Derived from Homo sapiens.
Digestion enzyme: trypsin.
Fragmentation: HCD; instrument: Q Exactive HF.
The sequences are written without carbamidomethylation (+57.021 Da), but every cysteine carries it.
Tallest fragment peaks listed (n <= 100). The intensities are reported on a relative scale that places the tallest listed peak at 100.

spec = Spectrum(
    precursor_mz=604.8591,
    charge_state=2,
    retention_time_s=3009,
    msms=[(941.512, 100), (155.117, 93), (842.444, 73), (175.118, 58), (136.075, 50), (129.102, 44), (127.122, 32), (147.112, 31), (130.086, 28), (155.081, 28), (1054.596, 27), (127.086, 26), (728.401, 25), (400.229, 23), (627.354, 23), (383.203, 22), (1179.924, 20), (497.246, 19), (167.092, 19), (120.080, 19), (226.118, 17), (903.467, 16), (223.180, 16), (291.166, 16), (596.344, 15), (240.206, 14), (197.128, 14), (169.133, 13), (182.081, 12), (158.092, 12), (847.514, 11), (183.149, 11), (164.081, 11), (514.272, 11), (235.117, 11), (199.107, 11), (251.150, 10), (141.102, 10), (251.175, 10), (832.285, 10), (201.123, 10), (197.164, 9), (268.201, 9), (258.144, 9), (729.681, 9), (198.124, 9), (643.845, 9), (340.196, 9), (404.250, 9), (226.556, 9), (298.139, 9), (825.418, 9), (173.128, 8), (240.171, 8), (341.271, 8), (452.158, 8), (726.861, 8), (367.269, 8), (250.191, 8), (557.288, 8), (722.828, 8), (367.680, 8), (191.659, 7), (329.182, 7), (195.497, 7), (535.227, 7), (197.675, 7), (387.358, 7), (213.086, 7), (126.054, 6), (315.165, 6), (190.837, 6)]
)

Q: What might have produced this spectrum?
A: [+26.0157]-KLVNTINPGAR [90%]

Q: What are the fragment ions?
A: 175.118 (y1), 400.229 (y4), 514.272 (y5), 627.354 (y6), 728.401 (y7), 842.444 (y8), 941.512 (y9), 1054.596 (y10), 155.117 (b1), 268.201 (b2), 367.269 (b3), 158.092 (y1-NH3), 383.203 (y4-NH3), 497.246 (y5-NH3), 825.418 (y8-NH3), 250.191 (b2-H2O), 251.175 (b2-NH3), 127.122 (a1), 240.206 (a2), 596.344 (precursor-NH3^2+), 127.086 (PG-CO internal), 155.081 (PG internal), 226.118 (PGA internal), 315.165 (VNT internal), 329.182 (NTI internal)

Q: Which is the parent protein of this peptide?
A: Regulator of nonsense transcripts 1 (UPF1, Q92900), residues 929 to 939.